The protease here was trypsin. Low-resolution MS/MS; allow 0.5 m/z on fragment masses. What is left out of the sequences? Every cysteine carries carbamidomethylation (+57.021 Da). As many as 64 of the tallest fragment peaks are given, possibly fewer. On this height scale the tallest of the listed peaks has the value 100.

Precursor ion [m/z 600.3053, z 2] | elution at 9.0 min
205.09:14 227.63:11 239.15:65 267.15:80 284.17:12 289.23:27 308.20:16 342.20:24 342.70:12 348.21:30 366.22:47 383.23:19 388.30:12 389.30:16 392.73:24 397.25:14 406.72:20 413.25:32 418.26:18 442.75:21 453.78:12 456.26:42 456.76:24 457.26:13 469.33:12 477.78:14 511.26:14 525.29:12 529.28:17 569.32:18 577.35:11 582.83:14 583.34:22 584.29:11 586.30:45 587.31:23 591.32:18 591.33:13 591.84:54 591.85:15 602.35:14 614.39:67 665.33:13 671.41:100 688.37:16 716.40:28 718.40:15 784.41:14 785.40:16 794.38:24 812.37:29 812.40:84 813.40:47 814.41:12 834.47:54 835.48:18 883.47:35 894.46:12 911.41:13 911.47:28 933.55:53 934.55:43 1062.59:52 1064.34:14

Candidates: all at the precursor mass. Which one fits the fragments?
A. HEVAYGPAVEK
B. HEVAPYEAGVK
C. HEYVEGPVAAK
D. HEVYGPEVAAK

Answer: D (HEVYGPEVAAK).

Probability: 99%
Assigned peaks:
| m/z | ion |
|---|---|
| 289.23 | y3 |
| 388.30 | y4 |
| 614.39 | y6 |
| 671.41 | y7 |
| 834.47 | y8 |
| 933.55 | y9 |
| 1062.59 | y10 |
| 267.15 | b2 |
| 366.22 | b3 |
| 529.28 | b4 |
| 586.30 | b5 |
| 812.40 | b7 |
| 911.47 | b8 |
| 456.26 | b8(2+) |
| 348.21 | b3-18 |
| 511.26 | b4-18 |
| 665.33 | b6-18 |
| 794.38 | b7-18 |
| 239.15 | a2 |
| 784.41 | a7 |
| 591.32 | precursor-18(2+) |
| 587.31 | b5+i |
| 813.40 | b7+i |
| 835.48 | y8+i |